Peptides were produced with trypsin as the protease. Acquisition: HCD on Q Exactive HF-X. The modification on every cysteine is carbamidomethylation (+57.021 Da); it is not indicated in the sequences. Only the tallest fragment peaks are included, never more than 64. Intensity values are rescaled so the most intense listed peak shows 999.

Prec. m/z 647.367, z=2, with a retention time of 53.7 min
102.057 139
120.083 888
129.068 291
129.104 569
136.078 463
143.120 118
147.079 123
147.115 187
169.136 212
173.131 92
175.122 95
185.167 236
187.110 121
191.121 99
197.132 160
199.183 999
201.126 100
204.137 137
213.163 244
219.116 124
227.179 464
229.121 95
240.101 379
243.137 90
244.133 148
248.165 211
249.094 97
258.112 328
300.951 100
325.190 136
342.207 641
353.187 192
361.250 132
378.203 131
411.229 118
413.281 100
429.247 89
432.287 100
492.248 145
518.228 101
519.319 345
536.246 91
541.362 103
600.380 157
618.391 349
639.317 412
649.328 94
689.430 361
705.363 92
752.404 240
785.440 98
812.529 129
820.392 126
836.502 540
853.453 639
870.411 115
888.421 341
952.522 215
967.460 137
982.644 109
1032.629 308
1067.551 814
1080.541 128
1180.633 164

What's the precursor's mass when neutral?
1292.719 Da, which is the difference m/z − 1.00728 multiplied by 2.

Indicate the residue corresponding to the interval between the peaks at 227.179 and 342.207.
Gap 115.028: aspartate (D), residue mass 115.027.

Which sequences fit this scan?
1. ILDVTIFNSGSK (confidence 0.98)

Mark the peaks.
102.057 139 ?
120.083 888 F immonium
129.068 291 ?
129.104 569 y1-18
136.078 463 ?
143.120 118 ?
147.079 123 ?
147.115 187 y1
169.136 212 ?
173.131 92 ?
175.122 95 ?
185.167 236 ?
187.110 121 ?
191.121 99 ?
197.132 160 ?
199.183 999 a2
201.126 100 ?
204.137 137 ?
213.163 244 ?
219.116 124 ?
227.179 464 b2
229.121 95 ?
240.101 379 ?
243.137 90 ?
244.133 148 ?
248.165 211 ?
249.094 97 ?
258.112 328 ?
300.951 100 ?
325.190 136 ?
342.207 641 b3
353.187 192 ?
361.250 132 ?
378.203 131 y4
411.229 118 ?
413.281 100 ?
429.247 89 ?
432.287 100 ?
492.248 145 y5
518.228 101 ?
519.319 345 ?
536.246 91 ?
541.362 103 ?
600.380 157 ?
618.391 349 ?
639.317 412 y6
649.328 94 ?
689.430 361 ?
705.363 92 ?
752.404 240 y7
785.440 98 ?
812.529 129 ?
820.392 126 ?
836.502 540 ?
853.453 639 y8
870.411 115 ?
888.421 341 ?
952.522 215 y9
967.460 137 ?
982.644 109 ?
1032.629 308 ?
1067.551 814 y10
1080.541 128 ?
1180.633 164 y11

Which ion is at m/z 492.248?
The peak at m/z 492.248 is assigned to y5, which represents the last 5 residues (NSGSK), charge 1+.

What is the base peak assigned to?
m/z 199.183 is a2: the first 2 residues (IL), charge 1+, minus CO.